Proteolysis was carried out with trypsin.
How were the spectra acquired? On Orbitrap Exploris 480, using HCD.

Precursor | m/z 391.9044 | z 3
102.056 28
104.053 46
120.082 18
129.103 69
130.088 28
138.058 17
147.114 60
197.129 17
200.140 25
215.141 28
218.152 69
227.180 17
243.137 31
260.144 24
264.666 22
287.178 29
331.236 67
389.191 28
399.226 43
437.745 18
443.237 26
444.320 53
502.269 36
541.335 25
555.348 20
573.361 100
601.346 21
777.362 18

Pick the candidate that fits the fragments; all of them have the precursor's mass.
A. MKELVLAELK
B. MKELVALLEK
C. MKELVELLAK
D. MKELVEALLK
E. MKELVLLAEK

Which one? C, MKELVELLAK. Matched b and y ion counts: 6 for A, 6 for B, 9 for C, 7 for D and 6 for E.

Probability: 0.99
Peak assignments: y5 (573.361), y2 (218.152), y1-H2O (129.103), y3 (331.236), y1 (147.114), y4 (444.320), immonium M (104.053), b4 (502.269), internal EL (243.137), b3 (389.191), immonium E (102.056), y1-NH3 (130.088), internal EL-CO (215.141), y2-H2O (200.140), b2 (260.144), b5 (601.346), y5-H2O (555.348)